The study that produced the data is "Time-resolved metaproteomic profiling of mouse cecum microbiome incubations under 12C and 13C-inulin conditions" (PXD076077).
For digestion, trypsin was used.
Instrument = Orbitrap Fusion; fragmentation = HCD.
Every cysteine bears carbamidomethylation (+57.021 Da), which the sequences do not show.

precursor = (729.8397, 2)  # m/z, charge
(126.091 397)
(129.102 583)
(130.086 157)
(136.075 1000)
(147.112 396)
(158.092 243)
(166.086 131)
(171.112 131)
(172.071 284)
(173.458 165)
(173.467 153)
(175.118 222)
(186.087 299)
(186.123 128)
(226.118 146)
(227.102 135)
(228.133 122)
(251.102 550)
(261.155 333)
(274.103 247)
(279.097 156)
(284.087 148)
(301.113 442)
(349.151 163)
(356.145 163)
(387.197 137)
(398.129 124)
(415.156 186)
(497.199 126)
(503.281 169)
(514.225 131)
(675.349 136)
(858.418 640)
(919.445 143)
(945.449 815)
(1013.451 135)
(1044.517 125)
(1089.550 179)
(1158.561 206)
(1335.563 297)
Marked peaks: y1 +K 147.112, y2 +N 261.155, y4 +LE 503.281, y7 +PEE 858.418, y8 +S 945.449, y9 +V 1044.517, y10 +N 1158.561, b2 +NG 172.071, b3 +E 301.113, b4 +N 415.156, b5 +V 514.225, y1-H2O 129.102, y1-NH3 130.086, b3-NH3 284.087, b4-NH3 398.129, b5-NH3 497.199, int(PE) 227.102, int(PEE) 356.145
Potential peptides:
1. NGENVSPEELENK - confident
PTMs: none
Calculated monoisotopic mass: 1457.6634 Da
Precursor error: +1.0 ppm
Matched intensity: 49%
Backbone bonds with an ion: 8 of 12
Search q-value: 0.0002